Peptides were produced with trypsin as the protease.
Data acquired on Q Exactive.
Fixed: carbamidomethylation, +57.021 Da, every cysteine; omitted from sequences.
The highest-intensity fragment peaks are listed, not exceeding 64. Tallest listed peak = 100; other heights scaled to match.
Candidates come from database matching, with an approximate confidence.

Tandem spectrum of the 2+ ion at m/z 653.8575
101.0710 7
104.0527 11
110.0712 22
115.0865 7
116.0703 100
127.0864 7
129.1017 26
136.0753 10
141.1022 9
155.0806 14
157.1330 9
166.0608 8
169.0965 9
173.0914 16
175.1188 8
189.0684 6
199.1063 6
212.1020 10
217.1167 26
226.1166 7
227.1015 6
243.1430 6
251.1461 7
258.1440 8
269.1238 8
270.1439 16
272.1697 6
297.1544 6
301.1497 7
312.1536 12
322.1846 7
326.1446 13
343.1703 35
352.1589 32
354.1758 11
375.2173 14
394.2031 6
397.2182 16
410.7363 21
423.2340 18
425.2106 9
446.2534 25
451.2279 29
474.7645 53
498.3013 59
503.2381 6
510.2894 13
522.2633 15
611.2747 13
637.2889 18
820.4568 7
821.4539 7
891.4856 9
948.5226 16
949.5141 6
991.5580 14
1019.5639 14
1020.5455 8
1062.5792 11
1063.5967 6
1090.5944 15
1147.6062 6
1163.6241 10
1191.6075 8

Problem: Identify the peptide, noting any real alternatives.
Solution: LRLDPGPAAGAATP, 99%

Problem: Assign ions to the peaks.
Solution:
mz,ion
116.07,y1
127.09,int PG-CO
141.10,int PA-CO
155.08,int PG
169.10,int PA
173.09,int AT
199.11,y2-H2O
217.12,y2
226.12,int GPA
270.14,y3-H2O
297.15,int GPAA
301.15,int GAAT
375.22,b7 2+
410.74,b8 2+
446.25,b9 2+
451.23,int PGPAAG
474.76,b10 2+
498.30,b4
820.46,b8
821.45,b8 isotope
948.52,b10
991.56,a11
1019.56,b11
1090.59,b12

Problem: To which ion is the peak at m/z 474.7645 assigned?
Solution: The ion observed at m/z 474.7645 is b10 2+. It represents the first 10 residues (LRLDPGPAAG), charge 2+.

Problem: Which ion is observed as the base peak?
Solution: It is y1 at m/z 116.0703: the last residue (P), charge 1+.

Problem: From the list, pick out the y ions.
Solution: y1 and y2.